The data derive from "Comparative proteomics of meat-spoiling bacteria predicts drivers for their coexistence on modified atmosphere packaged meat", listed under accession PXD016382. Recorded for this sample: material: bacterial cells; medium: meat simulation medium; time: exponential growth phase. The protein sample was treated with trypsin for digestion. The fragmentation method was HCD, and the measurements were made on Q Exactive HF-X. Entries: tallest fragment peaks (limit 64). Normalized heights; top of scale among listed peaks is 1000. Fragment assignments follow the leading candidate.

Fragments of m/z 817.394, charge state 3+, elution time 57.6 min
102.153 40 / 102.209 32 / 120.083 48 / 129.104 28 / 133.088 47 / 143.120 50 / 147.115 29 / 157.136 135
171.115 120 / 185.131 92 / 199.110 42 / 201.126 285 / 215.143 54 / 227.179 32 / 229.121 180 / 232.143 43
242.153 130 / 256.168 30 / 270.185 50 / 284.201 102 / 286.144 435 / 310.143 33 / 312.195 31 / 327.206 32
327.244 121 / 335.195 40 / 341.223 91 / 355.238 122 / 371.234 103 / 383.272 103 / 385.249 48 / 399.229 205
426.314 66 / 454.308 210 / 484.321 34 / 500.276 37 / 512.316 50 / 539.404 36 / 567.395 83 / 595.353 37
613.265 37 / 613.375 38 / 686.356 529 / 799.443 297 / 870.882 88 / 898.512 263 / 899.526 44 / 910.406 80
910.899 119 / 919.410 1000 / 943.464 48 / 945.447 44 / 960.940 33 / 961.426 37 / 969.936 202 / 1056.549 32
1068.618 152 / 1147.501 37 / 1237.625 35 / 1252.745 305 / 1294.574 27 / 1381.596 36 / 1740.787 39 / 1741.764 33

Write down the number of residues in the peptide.
22 residues in total.

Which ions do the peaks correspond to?
147.115,y1 +K
335.195,y3 +ST
945.447,y8
1147.501,y10 +SD
1294.574,y11 +F
1381.596,y12 +S
870.882,y15++ +PDF
919.410,y16++ +P
969.936,y17++ +T
229.121,b2 +DI
286.144,b3 +G
399.229,b4 +L
512.316,b5 +L
129.104,y1-H2O
910.406,y16-H2O++
910.899,y16-NH3++
961.426,y17-NH3++
595.353,b6-H2O
201.126,a2
371.234,a4
484.321,a5
143.120,internal-IG-CO
171.115,internal-IG
199.110,internal-TP
215.143,internal-LT
227.179,internal-LL
284.201,internal-IGL
310.143,internal-PPD
312.195,internal-LTP
385.249,internal-GLLT
120.083,immonium F

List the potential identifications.
- DIGLLTPPDFSFSDTEENHSTK (confidence 0.99)

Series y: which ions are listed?
y1, y3, y8, y10, y11, y12, y15, y16 and y17.

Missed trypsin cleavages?
None.

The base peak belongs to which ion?
That's y16++ at m/z 919.410, in other words the last 16 residues (PPDFSFSDTEENHSTK), charge 2+.

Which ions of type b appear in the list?
b2, b3, b4 and b5.